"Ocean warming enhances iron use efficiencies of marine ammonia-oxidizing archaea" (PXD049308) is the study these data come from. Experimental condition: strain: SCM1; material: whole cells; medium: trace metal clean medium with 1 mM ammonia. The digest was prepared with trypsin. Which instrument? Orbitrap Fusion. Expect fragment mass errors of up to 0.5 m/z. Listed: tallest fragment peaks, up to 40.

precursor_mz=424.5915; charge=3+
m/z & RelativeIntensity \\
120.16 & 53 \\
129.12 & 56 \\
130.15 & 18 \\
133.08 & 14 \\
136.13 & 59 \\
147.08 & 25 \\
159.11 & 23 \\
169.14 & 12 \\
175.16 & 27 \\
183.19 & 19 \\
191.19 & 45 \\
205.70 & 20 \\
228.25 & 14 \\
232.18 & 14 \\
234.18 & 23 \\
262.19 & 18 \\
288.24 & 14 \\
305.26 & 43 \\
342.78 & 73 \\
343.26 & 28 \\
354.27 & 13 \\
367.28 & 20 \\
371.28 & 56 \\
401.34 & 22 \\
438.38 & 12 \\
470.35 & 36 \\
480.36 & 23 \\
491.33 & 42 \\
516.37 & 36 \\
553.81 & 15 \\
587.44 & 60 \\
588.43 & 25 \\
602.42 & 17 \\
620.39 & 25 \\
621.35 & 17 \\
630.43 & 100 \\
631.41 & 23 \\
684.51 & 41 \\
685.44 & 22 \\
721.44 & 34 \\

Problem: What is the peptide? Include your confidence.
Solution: VKLPITESVASK
Est. probability: 0.99
Alternative assignments: none in contention

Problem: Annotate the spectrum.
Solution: y(1) +K = 147.08, y(2) +S = 234.18, y(3) +A = 305.26, y(5) +SV = 491.33, y(6) +E = 620.39, y(7) +T = 721.44, b(2) +VK = 228.25, b(4) +LP = 438.38, y(1)-H2O = 129.12, y(3)-NH3 = 288.24

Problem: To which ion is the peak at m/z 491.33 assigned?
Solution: The identity of the m/z 491.33 peak is y(5): the last 5 residues (SVASK), charge 1+.